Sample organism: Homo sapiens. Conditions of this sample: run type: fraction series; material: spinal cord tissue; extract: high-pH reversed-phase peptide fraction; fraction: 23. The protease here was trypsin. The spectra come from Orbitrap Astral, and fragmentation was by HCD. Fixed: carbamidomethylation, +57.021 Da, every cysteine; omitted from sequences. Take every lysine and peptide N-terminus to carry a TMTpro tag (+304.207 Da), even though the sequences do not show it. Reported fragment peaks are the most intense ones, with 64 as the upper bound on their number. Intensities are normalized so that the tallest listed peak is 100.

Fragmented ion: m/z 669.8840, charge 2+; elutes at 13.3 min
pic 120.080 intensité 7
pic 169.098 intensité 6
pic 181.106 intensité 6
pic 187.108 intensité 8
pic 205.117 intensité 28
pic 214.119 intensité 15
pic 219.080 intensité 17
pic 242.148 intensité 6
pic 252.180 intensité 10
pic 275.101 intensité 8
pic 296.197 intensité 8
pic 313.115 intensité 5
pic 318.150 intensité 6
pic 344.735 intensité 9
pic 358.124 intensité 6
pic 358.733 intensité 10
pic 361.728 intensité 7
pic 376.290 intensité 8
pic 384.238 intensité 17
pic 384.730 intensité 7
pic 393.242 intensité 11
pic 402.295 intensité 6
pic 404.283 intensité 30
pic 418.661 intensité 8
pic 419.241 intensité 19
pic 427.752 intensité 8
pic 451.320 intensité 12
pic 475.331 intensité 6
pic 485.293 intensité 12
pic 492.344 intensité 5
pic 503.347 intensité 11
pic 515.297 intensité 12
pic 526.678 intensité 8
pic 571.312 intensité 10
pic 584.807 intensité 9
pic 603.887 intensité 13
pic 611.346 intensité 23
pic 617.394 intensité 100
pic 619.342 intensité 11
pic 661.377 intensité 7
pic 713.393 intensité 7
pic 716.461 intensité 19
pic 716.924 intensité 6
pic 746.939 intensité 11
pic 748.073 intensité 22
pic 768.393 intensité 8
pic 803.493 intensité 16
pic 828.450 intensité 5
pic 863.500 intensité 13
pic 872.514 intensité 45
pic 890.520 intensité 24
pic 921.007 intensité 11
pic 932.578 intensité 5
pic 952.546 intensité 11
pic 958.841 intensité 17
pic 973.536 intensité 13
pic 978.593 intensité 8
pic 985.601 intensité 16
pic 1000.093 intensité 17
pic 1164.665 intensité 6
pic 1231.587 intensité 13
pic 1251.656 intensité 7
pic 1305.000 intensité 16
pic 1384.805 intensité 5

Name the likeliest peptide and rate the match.
1. VVNVSSIMSV (very high)

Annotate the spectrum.
187.108 -> y(2)-H2O+, 205.117 -> y(2)+, 318.150 -> y(3)-H2O+, 376.290 -> a(1)+, 404.283 -> b(1)+, 503.347 -> b(2)+, 617.394 -> b(3)+, 661.377 -> precursor-NH3++, 716.461 -> b(4)+, 803.493 -> b(5)+, 872.514 -> b(6)-H2O+, 890.520 -> b(6)+, 985.601 -> b(7)-H2O+

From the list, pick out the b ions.
b1, b2, b3, b4, b5 and b6.

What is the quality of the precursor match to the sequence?
Using the theoretical m/z of 669.8847, one obtains an error of -1.1 ppm.